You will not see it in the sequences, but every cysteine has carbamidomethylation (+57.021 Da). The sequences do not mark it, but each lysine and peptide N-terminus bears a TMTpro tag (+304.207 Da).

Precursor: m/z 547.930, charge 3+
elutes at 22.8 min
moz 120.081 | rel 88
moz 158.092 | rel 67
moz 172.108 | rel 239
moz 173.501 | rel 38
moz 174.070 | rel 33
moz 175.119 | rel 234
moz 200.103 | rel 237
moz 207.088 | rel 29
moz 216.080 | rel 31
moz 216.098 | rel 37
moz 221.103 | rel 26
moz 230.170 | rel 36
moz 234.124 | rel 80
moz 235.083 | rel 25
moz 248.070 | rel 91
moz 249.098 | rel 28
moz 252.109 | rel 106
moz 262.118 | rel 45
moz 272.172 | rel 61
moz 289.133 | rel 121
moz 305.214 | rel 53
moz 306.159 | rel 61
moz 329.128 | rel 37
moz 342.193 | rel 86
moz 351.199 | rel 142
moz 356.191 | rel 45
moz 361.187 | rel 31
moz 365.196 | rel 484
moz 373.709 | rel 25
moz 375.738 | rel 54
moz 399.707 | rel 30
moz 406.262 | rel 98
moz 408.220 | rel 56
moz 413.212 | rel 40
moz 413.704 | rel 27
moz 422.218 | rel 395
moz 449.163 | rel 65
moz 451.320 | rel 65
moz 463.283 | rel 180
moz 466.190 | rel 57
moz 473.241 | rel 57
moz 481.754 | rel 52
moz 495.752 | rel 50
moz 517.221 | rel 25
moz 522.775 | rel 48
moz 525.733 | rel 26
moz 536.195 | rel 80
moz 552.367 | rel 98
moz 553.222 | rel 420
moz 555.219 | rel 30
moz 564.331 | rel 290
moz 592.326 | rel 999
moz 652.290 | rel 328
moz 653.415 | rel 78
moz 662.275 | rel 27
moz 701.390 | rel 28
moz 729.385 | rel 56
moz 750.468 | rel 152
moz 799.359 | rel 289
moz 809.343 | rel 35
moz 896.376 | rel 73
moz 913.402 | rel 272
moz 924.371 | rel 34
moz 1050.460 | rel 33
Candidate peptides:
1) TGEHNFVSCMR [confident]
Modifications: only the fixed ones
Formula: C62[13C]7H109N19[15N]2O21S2
Share of listed intensity explained: 74%
Residues the ladder does not order: none
Annotation:
moz 120.081 | rel 88 | assignment imm F
moz 158.092 | rel 67 | assignment y1-NH3+
moz 172.108 | rel 239 | assignment ?
moz 173.501 | rel 38 | assignment ?
moz 174.070 | rel 33 | assignment ?
moz 175.119 | rel 234 | assignment y1+
moz 200.103 | rel 237 | assignment ?
moz 207.088 | rel 29 | assignment ?
moz 216.080 | rel 31 | assignment ?
moz 216.098 | rel 37 | assignment ?
moz 221.103 | rel 26 | assignment ?
moz 230.170 | rel 36 | assignment ?
moz 234.124 | rel 80 | assignment int. NF-CO
moz 235.083 | rel 25 | assignment ?
moz 248.070 | rel 91 | assignment int. SC
moz 249.098 | rel 28 | assignment ?
moz 252.109 | rel 106 | assignment int. HN
moz 262.118 | rel 45 | assignment int. NF
moz 272.172 | rel 61 | assignment ?
moz 289.133 | rel 121 | assignment y2-NH3+
moz 305.214 | rel 53 | assignment tag ion
moz 306.159 | rel 61 | assignment y2+
moz 329.128 | rel 37 | assignment ?
moz 342.193 | rel 86 | assignment ?
moz 351.199 | rel 142 | assignment ?
moz 356.191 | rel 45 | assignment b4-H2O++
moz 361.187 | rel 31 | assignment int. NFV
moz 365.196 | rel 484 | assignment b4++
moz 373.709 | rel 25 | assignment ?
moz 375.738 | rel 54 | assignment ?
moz 399.707 | rel 30 | assignment ?
moz 406.262 | rel 98 | assignment b1+
moz 408.220 | rel 56 | assignment ?
moz 413.212 | rel 40 | assignment b5-H2O++
moz 413.704 | rel 27 | assignment b5-NH3++
moz 422.218 | rel 395 | assignment b5++
moz 449.163 | rel 65 | assignment y3-NH3+
moz 451.320 | rel 65 | assignment ?
moz 463.283 | rel 180 | assignment b2+
moz 466.190 | rel 57 | assignment y3+
moz 473.241 | rel 57 | assignment ?
moz 481.754 | rel 52 | assignment ?
moz 495.752 | rel 50 | assignment b6++
moz 517.221 | rel 25 | assignment y8-NH3++
moz 522.775 | rel 48 | assignment ?
moz 525.733 | rel 26 | assignment y8++
moz 536.195 | rel 80 | assignment y4-NH3+
moz 552.367 | rel 98 | assignment ?
moz 553.222 | rel 420 | assignment y4+
moz 555.219 | rel 30 | assignment ?
moz 564.331 | rel 290 | assignment a3+
moz 592.326 | rel 999 | assignment b3+
moz 652.290 | rel 328 | assignment y5+
moz 653.415 | rel 78 | assignment ?
moz 662.275 | rel 27 | assignment ?
moz 701.390 | rel 28 | assignment a4+
moz 729.385 | rel 56 | assignment b4+
moz 750.468 | rel 152 | assignment ?
moz 799.359 | rel 289 | assignment y6+
moz 809.343 | rel 35 | assignment ?
moz 896.376 | rel 73 | assignment y7-NH3+
moz 913.402 | rel 272 | assignment y7+
moz 924.371 | rel 34 | assignment ?
moz 1050.460 | rel 33 | assignment y8+

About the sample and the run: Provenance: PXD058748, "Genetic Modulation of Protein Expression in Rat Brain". Species of origin: Rattus norvegicus. The proteins were cleaved with trypsin. Instrument: Orbitrap Fusion (fragmentation by HCD).